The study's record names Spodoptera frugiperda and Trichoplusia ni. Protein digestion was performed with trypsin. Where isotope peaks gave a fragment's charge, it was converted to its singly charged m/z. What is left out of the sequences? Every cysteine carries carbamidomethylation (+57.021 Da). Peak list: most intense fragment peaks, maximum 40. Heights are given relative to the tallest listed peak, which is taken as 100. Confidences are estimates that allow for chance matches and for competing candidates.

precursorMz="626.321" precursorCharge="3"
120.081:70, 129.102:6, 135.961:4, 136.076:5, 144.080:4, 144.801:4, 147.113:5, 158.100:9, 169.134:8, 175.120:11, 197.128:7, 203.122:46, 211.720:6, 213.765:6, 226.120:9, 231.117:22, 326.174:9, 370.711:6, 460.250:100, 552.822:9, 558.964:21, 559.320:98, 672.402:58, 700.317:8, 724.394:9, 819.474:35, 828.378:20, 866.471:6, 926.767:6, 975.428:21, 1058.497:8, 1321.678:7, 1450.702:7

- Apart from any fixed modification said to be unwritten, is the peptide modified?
  No modifications to list.

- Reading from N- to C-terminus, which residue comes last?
  Arginine, i.e. R.

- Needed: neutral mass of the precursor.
  Multiplying (m/z − 1.00728) by 3 gives a neutral mass of 1875.941 Da.

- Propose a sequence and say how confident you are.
  1. MVPVEGTTDQFLVGVER - 99%

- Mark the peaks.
  immonium F at 120.081, VP-28 internal at 169.134, y1 at 175.120, VP internal at 197.128, a2 at 203.122, b2 at 231.117, PVE internal at 326.174, y4 at 460.250, y5 at 559.320, y6 at 672.402, y7 at 819.474, b10 at 1058.497, y12 at 1321.678, y13 at 1450.702

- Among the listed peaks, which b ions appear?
  b2 and b10.

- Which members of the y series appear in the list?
  y1, y4, y5, y6, y7, y12 and y13.

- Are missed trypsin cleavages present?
  Missed sites: 0.

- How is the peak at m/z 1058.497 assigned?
  The annotation at m/z 1058.497 is b10, which stands for the first 10 residues (MVPVEGTTDQ), charge 1+.